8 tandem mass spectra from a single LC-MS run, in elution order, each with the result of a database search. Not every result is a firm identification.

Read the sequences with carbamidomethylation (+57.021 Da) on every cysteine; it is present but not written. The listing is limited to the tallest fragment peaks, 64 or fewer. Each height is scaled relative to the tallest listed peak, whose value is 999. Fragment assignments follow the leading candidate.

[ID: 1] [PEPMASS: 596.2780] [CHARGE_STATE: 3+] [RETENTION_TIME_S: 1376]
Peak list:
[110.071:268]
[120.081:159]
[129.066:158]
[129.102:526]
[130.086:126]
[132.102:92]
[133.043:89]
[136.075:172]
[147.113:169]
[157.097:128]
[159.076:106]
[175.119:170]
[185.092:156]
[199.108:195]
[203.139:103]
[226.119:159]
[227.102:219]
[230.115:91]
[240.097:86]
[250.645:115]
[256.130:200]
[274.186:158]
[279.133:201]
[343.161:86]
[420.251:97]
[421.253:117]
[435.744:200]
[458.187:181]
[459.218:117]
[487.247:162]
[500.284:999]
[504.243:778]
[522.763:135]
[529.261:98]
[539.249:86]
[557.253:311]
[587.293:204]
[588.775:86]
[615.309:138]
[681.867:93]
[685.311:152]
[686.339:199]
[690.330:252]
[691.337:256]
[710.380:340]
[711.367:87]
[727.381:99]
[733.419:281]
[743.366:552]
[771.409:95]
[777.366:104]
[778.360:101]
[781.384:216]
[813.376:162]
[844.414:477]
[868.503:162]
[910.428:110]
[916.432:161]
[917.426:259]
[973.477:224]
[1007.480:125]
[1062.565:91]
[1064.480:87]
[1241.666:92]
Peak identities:
157.097 a2
175.119 y1
185.092 b2
230.115 internal TGA
250.645 y4 2+
256.130 b3
274.186 y2
343.161 b4
458.187 b5
500.284 y4
529.261 a6
539.249 b6-H2O
557.253 b6
615.309 y5
685.311 b7
686.339 y6
743.366 y7
813.376 b8
844.414 y8
Candidate sequences:
- SPASDVQQETGADPEVR via the M+1 peak [0.80]
- SPASDVQQ[+0.9840]ETGADPEVR [0.05]
The extra dalton could be deamidation or an isotope peak.

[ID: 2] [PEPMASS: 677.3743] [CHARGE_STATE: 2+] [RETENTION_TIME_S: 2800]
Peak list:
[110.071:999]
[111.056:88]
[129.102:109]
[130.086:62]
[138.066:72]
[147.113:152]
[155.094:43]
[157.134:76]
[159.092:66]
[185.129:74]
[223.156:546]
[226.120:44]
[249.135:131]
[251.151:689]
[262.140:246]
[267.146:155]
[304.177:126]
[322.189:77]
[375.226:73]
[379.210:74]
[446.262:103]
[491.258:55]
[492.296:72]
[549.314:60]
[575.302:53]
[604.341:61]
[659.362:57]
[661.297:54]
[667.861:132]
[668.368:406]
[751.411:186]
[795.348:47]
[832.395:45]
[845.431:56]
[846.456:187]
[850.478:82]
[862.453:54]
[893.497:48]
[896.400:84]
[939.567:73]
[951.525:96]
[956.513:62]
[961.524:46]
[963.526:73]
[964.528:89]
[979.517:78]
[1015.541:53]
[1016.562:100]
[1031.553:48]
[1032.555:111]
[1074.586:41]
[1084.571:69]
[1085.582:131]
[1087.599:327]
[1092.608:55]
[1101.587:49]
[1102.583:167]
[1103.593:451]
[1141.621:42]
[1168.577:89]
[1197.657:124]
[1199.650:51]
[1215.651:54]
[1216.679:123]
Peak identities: none
Candidate sequences: no peptide assigned

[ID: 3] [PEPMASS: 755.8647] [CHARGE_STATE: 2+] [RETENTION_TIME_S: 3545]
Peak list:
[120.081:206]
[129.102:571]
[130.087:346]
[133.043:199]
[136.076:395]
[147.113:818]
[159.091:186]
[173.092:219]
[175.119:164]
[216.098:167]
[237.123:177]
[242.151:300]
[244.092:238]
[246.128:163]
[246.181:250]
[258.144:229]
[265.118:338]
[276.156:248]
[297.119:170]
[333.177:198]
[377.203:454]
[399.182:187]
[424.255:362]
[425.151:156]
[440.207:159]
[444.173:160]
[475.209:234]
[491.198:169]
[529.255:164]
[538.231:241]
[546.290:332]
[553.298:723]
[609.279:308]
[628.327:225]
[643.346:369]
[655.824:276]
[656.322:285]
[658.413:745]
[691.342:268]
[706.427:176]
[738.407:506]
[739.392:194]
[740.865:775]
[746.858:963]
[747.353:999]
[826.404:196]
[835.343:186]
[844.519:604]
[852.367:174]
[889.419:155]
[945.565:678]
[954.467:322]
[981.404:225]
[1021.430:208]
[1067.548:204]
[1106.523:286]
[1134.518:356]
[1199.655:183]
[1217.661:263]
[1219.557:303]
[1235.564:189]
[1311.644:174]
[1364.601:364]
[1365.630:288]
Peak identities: none
Candidate sequences: not identified

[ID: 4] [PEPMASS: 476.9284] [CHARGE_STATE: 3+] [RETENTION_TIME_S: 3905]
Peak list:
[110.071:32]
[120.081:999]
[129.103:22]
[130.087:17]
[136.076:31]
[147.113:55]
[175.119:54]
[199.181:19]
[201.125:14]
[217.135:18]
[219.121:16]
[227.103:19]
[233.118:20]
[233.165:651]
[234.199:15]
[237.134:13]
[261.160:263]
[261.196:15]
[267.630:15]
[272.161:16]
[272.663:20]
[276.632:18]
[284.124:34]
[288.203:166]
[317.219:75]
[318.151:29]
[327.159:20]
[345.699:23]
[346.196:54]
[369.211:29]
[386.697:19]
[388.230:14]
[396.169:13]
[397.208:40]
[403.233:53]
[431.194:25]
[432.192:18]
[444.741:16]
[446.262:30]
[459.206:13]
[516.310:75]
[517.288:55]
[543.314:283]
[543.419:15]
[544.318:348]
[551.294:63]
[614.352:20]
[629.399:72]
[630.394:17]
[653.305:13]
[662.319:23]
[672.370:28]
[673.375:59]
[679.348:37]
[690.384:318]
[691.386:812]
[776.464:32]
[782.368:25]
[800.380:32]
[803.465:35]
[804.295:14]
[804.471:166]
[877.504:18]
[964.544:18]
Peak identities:
110.071 Imm-H
120.081 Imm-F
175.119 y1
233.118 b4 2+
267.630 b5-H2O 2+
276.632 b5 2+
288.203 y2
318.151 b6-H2O 2+
327.159 b6 2+
403.233 y3
516.310 y4
629.399 y5
653.305 b6
776.464 y6
782.368 b7-H2O
800.380 b7
877.504 y7
964.544 y8
Candidate sequences:
- PMVHSTFLIDLR [0.98]
Intensity explained: 30%

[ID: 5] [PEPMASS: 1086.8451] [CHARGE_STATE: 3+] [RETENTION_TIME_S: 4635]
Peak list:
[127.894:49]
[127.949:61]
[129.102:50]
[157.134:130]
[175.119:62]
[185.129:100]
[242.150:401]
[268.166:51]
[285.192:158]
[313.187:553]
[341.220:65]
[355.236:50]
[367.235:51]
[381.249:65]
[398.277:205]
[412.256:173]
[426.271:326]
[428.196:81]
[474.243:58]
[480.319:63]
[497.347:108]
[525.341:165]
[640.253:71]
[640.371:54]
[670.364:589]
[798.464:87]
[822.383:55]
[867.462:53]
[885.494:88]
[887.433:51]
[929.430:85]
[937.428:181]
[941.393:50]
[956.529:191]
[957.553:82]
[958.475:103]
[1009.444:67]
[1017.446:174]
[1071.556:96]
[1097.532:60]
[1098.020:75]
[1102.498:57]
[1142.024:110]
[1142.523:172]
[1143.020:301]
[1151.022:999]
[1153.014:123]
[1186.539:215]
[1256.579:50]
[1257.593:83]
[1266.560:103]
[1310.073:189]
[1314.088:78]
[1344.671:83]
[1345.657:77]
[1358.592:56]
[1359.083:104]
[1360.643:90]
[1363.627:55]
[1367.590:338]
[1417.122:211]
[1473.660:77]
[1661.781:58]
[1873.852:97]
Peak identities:
157.134 a2
175.119 y1
185.129 b2
242.150 b3
268.166 internal PGL
285.192 a4
313.187 b4
341.220 internal GALV
355.236 internal LGAL
398.277 a5
412.256 internal SKPV
426.271 b5
428.196 internal PGLC
474.243 y4
497.347 a6
525.341 b6
640.371 b7
670.364 y6
798.464 y7
822.383 y14-H2O 2+
885.494 y8
887.433 b9
937.428 y16 2+
956.529 y9
958.475 b10
1017.446 y17 2+
1071.556 y10
1102.498 y19 2+
1142.024 y20-H2O 2+
1142.523 y20-NH3 2+
1143.020 y20-NH3 2+ iso1
1151.022 y20 2+
1186.539 y21 2+
1266.560 y22 2+
1310.073 y23 2+
1344.671 y12
1358.592 y24-H2O 2+
1359.083 y24-NH3 2+
1367.590 y24 2+
1417.122 y25 2+
1473.660 y26 2+
1661.781 y14
1873.852 y16
Candidate sequences:
- ALGALVDSCAPGLCPDW[+15.9949]DSWDASKPVNNAR [0.25]
- ALGALVDSCAPGLCP[+15.9949]DWDSWDASKPVNNAR [0.05]
- ALGALVDSCAPGLCPDWDSW[+15.9949]DASKPVNNAR [0.05]
The site of the modification is ambiguous.

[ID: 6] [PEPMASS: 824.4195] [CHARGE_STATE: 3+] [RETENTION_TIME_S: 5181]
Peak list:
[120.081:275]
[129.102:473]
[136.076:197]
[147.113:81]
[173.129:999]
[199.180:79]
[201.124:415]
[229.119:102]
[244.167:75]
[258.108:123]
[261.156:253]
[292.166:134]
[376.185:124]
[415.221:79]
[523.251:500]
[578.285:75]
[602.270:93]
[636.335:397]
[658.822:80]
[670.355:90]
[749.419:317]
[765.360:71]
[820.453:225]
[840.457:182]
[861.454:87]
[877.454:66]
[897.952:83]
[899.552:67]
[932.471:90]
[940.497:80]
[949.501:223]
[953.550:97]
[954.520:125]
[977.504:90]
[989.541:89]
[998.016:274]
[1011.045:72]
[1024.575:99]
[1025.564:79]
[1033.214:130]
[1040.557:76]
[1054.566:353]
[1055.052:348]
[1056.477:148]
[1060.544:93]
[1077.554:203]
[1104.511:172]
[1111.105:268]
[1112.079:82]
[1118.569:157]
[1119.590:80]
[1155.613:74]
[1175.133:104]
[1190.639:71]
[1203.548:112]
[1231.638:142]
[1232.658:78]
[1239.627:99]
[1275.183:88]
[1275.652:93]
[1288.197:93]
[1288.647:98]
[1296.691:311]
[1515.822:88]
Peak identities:
120.081 Imm-F
129.102 y1-H2O
136.076 Imm-Y
147.113 y1
602.270 b11 2+
658.822 b12 2+
670.355 y6
765.360 b7
840.457 y8
953.550 y9
1024.575 y10
1056.477 b10
1155.613 y11
1203.548 b11
Candidate sequences:
- HAELANEYAGFLMALGLN[+0.9840]GHLTK [0.80]

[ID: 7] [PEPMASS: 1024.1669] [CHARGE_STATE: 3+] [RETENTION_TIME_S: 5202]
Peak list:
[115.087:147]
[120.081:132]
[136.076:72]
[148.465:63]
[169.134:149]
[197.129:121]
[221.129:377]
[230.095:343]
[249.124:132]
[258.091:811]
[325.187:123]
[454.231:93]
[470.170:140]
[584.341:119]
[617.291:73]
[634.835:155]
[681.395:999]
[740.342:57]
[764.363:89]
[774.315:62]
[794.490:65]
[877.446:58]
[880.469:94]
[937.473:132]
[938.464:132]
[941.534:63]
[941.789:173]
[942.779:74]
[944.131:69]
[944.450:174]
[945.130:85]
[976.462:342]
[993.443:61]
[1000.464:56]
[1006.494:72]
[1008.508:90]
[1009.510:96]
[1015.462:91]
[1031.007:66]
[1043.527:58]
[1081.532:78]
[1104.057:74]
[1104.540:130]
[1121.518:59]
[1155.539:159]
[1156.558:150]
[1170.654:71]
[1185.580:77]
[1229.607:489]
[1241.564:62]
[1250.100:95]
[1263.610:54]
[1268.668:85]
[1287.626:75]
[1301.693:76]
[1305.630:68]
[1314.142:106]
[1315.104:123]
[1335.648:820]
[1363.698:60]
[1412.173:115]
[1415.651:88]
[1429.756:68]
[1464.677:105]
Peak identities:
115.087 a2
120.081 Imm-F
136.076 Imm-Y
470.170 internal PCPD
740.342 y6
1156.558 b21-H2O 2+
1229.607 y21 2+
1315.104 b24-H2O 2+
1335.648 y23 2+
1415.651 y24 2+
Candidate sequences:
- AAPCPDPSLSVWRPDIYFASVSETFEK via the M+1 peak [0.60]

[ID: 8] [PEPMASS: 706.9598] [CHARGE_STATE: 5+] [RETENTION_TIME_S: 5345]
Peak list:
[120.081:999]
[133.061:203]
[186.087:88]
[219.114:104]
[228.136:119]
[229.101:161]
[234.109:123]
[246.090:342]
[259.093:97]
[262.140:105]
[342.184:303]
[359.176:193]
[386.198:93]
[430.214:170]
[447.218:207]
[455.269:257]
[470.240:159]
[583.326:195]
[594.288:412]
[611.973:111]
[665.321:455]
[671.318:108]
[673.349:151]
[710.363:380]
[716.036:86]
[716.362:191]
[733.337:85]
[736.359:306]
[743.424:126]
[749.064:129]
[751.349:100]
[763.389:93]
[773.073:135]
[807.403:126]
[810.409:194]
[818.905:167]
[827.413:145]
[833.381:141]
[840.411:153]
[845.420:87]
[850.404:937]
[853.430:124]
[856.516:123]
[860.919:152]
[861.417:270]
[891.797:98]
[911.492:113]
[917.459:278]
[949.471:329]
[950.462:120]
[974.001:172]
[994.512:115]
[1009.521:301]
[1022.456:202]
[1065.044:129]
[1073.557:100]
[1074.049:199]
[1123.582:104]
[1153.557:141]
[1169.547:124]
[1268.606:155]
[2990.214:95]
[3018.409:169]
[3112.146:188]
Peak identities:
229.101 b2
342.184 b3
430.214 internal IQMG
455.269 b4
583.326 b5
611.973 y15 3+
671.318 y11 2+
673.349 y17 3+
716.036 y18 3+
749.064 y19 3+
840.411 b8-H2O
860.919 y14 2+
861.417 y14 2+ iso1
891.797 y23 3+
917.459 y15 2+
974.001 y16 2+
1009.521 y17 2+
1065.044 y18-NH3 2+
1073.557 y18 2+
1268.606 b12-H2O
Candidate sequences:
- [+26.0157]-MALIQMGSVEEAVQALIELHNHDLGENHHLR [0.40]

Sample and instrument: Sample origin: Mus musculus. Sample details: material: primary myoblasts; genotype: floxed control (Tnf flox); time: 2 days differentiation; extract: nuclear protein fraction. Proteins were proteolysed with trypsin. Measured on Orbitrap Exploris 480 (HCD).